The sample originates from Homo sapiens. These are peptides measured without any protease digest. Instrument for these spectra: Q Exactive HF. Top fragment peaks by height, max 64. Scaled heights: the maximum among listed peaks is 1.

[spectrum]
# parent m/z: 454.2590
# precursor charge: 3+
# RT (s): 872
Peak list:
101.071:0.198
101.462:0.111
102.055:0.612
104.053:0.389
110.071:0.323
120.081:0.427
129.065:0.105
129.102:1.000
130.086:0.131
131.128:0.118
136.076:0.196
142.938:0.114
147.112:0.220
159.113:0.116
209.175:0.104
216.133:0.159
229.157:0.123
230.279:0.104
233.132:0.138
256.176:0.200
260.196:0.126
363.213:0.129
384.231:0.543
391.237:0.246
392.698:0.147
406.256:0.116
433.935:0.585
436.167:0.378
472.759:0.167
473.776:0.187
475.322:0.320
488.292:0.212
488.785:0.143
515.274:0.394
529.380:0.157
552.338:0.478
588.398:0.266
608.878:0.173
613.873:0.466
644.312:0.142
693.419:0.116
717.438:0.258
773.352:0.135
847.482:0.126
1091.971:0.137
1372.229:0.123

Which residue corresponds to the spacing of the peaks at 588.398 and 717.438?
A difference of 129.040 is observed; it matches glutamate (E), residue mass 129.043.

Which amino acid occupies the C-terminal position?
K = lysine.

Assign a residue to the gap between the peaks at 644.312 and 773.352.
The observed gap, 129.040, agrees with the residue mass of glutamate (E), 129.043.

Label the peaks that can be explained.
147.112 -> y1 +K; 260.196 -> y2 +L; 475.322 -> y4 +SK; 588.398 -> y5 +L; 717.438 -> y6 +E; 256.176 -> b2 +RV; 384.231 -> b3 +Q; 515.274 -> b4 +M; 644.312 -> b5 +E; 773.352 -> b6 +E; 129.102 -> y1-H2O; 130.086 -> y1-NH3; 229.157 -> y4-H2O 2+; 120.081 -> b2-NH3 2+; 101.071 -> immonium Q; 102.055 -> immonium E; 104.053 -> immonium M

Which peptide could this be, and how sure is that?
RVQMEELSKLK, very strong

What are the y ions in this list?
y1, y2, y4, y5 and y6.

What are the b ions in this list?
b2, b3, b4, b5 and b6.